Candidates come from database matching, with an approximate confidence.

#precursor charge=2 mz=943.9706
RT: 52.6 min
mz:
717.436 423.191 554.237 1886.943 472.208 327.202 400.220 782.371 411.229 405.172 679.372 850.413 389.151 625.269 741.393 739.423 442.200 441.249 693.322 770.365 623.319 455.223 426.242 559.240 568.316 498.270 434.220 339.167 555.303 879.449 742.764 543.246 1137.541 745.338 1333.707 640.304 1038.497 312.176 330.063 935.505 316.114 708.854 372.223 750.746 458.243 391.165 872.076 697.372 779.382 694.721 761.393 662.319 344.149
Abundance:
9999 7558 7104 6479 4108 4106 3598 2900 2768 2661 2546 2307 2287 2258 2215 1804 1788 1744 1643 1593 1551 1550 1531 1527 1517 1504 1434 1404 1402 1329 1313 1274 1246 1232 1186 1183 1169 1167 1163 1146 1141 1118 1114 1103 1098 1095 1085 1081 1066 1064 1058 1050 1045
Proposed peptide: NVINGGSHAGNKLAMQEF 90%
Modified residues: none
Molecular formula: C80H127N25O26S
Precursor error: +8.6 ppm
Share of listed intensity explained: 29%
Backbone bonds with an ion: 8 of 17
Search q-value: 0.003
Neutral mass: 1885.927 Da
Assignments: 327.202 b3; 389.151 int. MQE; 423.191 y3; 441.249 b4; 498.270 b5; 554.237 y4; 623.319 b13-NH3++; 625.269 y5; 779.382 b8; 850.413 b9; 1333.707 b14

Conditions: Sample from Camelus dromedarius. Supraoptic nucleus extracted in aqueous 2,5-dihydroxybenzoic acid; extracts pooled by season, fractionated on C18 HPLC (HFBA) every 2 min; selected fractions analysed by nano-LC (PepMap C18, formic acid/acetonitrile) MS/MS on Bruker Impact HD with CaptiveSpray. Sample conditions: run type: fraction series; material: supraoptic nucleus; setting: winter; extract: aqueous 2,5-dihydroxybenzoic acid extract, C18 HPLC fraction. Digestion: none; peptides measured without protease treatment. MS used: impact HD.